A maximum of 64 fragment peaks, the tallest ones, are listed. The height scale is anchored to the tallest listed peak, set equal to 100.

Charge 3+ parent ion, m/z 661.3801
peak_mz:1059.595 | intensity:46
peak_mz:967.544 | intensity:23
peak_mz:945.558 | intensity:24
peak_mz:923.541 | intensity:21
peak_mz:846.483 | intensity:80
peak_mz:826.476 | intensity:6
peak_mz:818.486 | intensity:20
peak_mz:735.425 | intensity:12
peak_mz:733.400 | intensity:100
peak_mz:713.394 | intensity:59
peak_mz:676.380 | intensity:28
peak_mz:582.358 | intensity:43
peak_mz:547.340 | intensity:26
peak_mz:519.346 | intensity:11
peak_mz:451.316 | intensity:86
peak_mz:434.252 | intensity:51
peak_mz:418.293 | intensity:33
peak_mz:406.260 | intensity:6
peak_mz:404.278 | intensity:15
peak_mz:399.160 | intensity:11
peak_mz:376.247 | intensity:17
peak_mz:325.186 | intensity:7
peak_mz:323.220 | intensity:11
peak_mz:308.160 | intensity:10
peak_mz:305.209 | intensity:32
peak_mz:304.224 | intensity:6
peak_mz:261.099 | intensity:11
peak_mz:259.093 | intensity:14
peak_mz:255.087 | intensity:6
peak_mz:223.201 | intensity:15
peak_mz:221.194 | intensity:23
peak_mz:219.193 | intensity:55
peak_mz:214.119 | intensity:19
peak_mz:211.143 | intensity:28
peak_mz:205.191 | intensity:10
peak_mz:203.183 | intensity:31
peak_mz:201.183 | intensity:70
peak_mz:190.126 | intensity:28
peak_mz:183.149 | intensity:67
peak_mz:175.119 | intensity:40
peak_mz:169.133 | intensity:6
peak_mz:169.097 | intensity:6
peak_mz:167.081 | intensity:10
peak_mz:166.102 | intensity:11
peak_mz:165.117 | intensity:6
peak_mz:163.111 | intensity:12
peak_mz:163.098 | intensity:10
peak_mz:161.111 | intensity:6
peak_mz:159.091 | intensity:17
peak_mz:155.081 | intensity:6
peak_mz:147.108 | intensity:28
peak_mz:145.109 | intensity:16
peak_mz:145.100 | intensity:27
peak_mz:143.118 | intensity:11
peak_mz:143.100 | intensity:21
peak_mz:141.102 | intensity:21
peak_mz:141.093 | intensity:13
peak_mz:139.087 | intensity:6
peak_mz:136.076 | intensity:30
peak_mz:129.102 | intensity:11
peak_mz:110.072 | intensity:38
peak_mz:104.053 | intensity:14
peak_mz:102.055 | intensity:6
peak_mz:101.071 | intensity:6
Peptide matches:
1. (+304.21)-ELEGIVNPIMMK(+304.21) (99%)
Mods: an iTRAQ 8-plex tag on the N-terminus and an iTRAQ 8-plex tag on K12
Chemical formula: C74[13C]14H152N20[15N]2O24S2
Mass error: -0.9 ppm
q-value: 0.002
Measured neutral mass: 1981.118 Da
Residues whose order the peaks leave open: none
Ion assignments: Imm-E at 102.055; Imm-M at 104.053; intact tag at 305.209; int NPI at 325.186; a1+ at 406.260; b1+ at 434.252; y1+ at 451.316; a2+ at 519.346; b2+ at 547.340; y2+ at 582.358; b3+ at 676.380; y3+ at 713.394; b4+ at 733.400; a5+ at 818.486; y4+ at 826.476; b5+ at 846.483; y5+ at 923.541; b6+ at 945.558; b7+ at 1059.595

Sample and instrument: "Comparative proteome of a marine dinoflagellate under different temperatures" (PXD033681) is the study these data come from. Sample organism: Prorocentrum donghaiense. Sample details: material: cells; medium: K medium in filtered seawater (30 psu); itraq mix: 19, 22, 25 and 28 °C, two biological replicates each. Protein digestion was performed with trypsin. For these measurements the instrument was Q Exactive and fragmentation was done by HCD.